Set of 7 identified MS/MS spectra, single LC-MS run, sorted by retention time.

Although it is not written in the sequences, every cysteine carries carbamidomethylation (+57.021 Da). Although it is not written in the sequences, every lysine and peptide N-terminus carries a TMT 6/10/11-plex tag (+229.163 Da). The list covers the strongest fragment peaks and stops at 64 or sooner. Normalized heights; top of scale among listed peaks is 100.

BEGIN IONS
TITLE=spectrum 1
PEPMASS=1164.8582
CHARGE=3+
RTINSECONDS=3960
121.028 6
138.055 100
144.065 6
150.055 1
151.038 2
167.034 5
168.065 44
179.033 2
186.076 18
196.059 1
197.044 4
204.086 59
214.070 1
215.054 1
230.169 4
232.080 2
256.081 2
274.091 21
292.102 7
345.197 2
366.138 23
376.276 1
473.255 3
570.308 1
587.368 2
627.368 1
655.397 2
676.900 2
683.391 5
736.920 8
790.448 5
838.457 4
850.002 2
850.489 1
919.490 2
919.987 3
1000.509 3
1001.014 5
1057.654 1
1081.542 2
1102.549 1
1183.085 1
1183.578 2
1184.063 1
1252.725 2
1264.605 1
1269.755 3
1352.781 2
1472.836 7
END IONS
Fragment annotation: 376.28: y1 | 587.37: y3 | 345.20: b1 | 473.26: b2 | 570.31: b3 | 683.39: b4 | 655.40: a4 | 138.06: HexNAc fragment | 144.07: HexNAc fragment | 168.07: HexNAc-2H2O | 186.08: HexNAc-H2O | 204.09: HexNAc | 366.14: HexHexNAc | 736.92: Y1(2+) | 838.46: Y2(2+) | 919.49: Y3(2+) | 1000.51: Y4(2+) | 1081.54: Y5(2+) | 1269.76: Y0 | 1472.84: Y1 | 230.17: tag ion | 919.99: Y3(2+) M+1 | 1001.01: Y4(2+) M+1
Interpretation: DQPIPNK, glycosylated (about 2223 Da of glycan, composition uncertain)
Estimated confidence: highly likely, 90%
Alternatives: n/a

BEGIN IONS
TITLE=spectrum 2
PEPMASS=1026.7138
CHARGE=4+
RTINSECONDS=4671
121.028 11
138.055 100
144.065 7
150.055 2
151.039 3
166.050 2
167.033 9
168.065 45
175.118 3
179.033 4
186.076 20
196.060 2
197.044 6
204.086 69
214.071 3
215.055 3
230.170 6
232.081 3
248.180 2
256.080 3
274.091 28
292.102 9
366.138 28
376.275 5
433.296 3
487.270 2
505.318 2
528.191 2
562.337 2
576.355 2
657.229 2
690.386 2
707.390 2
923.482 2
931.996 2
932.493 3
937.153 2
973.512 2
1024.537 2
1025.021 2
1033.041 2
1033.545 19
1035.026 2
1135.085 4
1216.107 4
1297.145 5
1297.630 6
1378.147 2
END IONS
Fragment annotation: 376.28: y1 | 505.32: y2 | 576.36: y3 | 707.39: y4 | 487.27: b2 | 138.06: HexNAc fragment | 144.07: HexNAc fragment | 168.07: HexNAc-2H2O | 186.08: HexNAc-H2O | 204.09: HexNAc | 366.14: HexHexNAc | 528.19: Hex2HexNAc | 932.00: Y0(2+) | 1033.55: Y1(2+) | 1135.09: Y2(2+) | 1216.11: Y3(2+) | 1297.15: Y4(2+) | 230.17: tag ion | 932.49: Y0(2+) M+1
Interpretation: QELNNSLQMAEK plus an N-glycan near 2239 Da; its composition is open, taking the precursor as the M+2 isotope peak
Estimated confidence: highly likely, 90%
Alternatives: n/a

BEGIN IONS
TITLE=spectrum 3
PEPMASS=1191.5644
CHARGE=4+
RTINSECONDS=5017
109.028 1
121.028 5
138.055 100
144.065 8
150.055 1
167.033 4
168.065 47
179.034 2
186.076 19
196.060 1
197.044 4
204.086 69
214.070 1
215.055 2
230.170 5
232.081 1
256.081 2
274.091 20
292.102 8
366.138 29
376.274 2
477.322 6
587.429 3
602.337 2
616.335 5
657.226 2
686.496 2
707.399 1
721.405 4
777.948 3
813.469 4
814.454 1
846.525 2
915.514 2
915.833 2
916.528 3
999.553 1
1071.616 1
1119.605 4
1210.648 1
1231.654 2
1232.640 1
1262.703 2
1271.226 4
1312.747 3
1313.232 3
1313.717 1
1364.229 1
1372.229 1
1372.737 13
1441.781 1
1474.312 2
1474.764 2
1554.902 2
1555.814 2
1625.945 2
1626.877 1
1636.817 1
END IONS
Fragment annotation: 376.27: y1 | 477.32: y2 | 916.53: y6 | 587.43: b1 | 686.50: b2 | 846.53: b3 | 1231.65: b6 | 616.34: b6(2+) | 1441.78: b8 | 721.41: b8(2+) | 1554.90: b9 | 777.95: b9(2+) | 1625.95: b10 | 813.47: b10(2+) | 138.06: HexNAc fragment | 144.07: HexNAc fragment | 168.07: HexNAc-2H2O | 186.08: HexNAc-H2O | 204.09: HexNAc | 274.09: NeuAc-H2O | 292.10: NeuAc | 366.14: HexHexNAc | 657.23: HexHexNAcNeuAc | 915.51: Y1(3+) | 1271.23: Y0(2+) | 1474.31: Y2(2+) | 230.17: tag ion
Interpretation: KVCPQCPLLAPLNDTK with an N-glycan of about 2222 Da, composition not settled
Estimated confidence: highly likely, 90%
Alternatives: n/a

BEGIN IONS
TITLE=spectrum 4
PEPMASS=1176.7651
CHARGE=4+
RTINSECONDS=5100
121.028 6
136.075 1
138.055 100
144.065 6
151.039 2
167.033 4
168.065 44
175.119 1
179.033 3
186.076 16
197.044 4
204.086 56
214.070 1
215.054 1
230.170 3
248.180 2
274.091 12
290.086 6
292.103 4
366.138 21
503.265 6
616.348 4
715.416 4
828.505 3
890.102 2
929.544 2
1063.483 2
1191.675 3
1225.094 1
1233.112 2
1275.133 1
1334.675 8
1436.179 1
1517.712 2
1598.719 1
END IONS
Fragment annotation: 175.12: y1 | 503.27: b3 | 616.35: b4 | 715.42: b5 | 828.51: b6 | 929.54: b7 | 1191.68: b9 | 138.06: HexNAc fragment | 144.07: HexNAc fragment | 168.07: HexNAc-2H2O | 186.08: HexNAc-H2O | 204.09: HexNAc | 274.09: NeuAc-H2O | 292.10: NeuAc | 366.14: HexHexNAc | 890.10: Y1(3+) | 1233.11: Y0(2+) | 1334.68: Y1(2+) | 1436.18: Y2(2+) | 136.08: imm(Y) | 230.17: tag ion
Interpretation: SADLVLTYVGPQHVGN(+2237.78)YSCR isolated at M+1
Estimated confidence: highly likely, 90%
Alternatives: n/a

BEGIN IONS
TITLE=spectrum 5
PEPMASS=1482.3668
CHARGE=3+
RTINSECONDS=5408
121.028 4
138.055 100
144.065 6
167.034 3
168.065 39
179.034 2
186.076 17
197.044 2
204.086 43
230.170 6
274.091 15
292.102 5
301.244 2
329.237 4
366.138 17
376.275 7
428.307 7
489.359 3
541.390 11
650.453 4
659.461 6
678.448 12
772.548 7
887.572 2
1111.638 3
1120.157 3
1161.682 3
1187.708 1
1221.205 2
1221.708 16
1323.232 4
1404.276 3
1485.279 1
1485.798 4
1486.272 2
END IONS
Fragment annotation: 376.28: y1 | 489.36: y2 | 659.46: y4 | 772.55: y5 | 887.57: y6 | 1187.71: y9 | 329.24: b1 | 428.31: b2 | 541.39: b3 | 678.45: b4 | 301.24: a1 | 650.45: a4 | 138.06: HexNAc fragment | 144.07: HexNAc fragment | 168.07: HexNAc-2H2O | 186.08: HexNAc-H2O | 204.09: HexNAc | 274.09: NeuAc-H2O | 292.10: NeuAc | 366.14: HexHexNAc | 1120.16: Y0(2+) | 1221.71: Y1(2+) | 1323.23: Y2(2+) | 1404.28: Y3(2+) | 1485.28: Y4(2+) | 230.17: tag ion
Interpretation: VVLHPN(+2204.77)YSNVDIGLIK isolated at M+1
Estimated confidence: highly likely, 90%
Alternatives: n/a

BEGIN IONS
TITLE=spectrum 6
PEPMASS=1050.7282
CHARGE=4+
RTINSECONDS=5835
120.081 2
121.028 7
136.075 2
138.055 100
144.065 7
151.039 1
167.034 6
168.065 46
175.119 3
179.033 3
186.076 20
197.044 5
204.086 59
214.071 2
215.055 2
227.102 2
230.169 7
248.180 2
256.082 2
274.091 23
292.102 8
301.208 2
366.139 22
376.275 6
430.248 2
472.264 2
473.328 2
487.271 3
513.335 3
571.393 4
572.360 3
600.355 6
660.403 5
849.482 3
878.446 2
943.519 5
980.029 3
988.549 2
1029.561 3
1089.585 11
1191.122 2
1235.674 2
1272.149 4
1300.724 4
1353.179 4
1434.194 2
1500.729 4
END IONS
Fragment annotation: 376.28: y1 | 513.34: y2 | 660.40: y3 | 943.52: y6 | 472.26: y6(2+) | 1300.72: y9 | 138.06: HexNAc fragment | 144.07: HexNAc fragment | 168.07: HexNAc-2H2O | 186.08: HexNAc-H2O | 204.09: HexNAc | 366.14: HexHexNAc | 1089.59: Y1(2+) | 1191.12: Y2(2+) | 1272.15: Y3(2+) | 1353.18: Y4(2+) | 1434.19: Y5(2+) | 120.08: imm(F) | 230.17: tag ion
Interpretation: NLSMPLFPADFHK plus an N-glycan near 2223 Da; its composition is open, taking the precursor as the M+2 isotope peak
Estimated confidence: highly likely, 90%
Alternatives: n/a

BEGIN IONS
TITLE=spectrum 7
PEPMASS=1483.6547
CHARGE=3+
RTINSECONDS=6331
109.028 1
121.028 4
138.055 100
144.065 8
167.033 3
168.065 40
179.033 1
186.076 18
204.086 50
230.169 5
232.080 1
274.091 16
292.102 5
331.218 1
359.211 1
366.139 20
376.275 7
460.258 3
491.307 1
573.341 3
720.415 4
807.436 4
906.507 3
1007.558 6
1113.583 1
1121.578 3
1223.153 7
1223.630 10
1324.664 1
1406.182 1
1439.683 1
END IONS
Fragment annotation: 376.28: y1 | 491.31: y2 | 359.21: b1 | 460.26: b2 | 573.34: b3 | 720.42: b4 | 807.44: b5 | 906.51: b6 | 1007.56: b7 | 331.22: a1 | 138.06: HexNAc fragment | 144.07: HexNAc fragment | 168.07: HexNAc-2H2O | 186.08: HexNAc-H2O | 204.09: HexNAc | 274.09: NeuAc-H2O | 292.10: NeuAc | 366.14: HexHexNAc | 1121.58: Y0(2+) | 1324.66: Y2(2+) | 230.17: tag ion
Interpretation: ETLFSVTPGLN(+2204.77)MTMDK isolated at M+2
Estimated confidence: highly likely, 90%
Alternatives: n/a

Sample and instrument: The sample material stems from Felis catus. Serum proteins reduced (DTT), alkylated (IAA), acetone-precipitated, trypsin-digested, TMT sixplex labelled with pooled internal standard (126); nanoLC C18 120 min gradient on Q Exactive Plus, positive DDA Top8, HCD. Sample details: material: serum. Proteins were subjected to digestion with trypsin.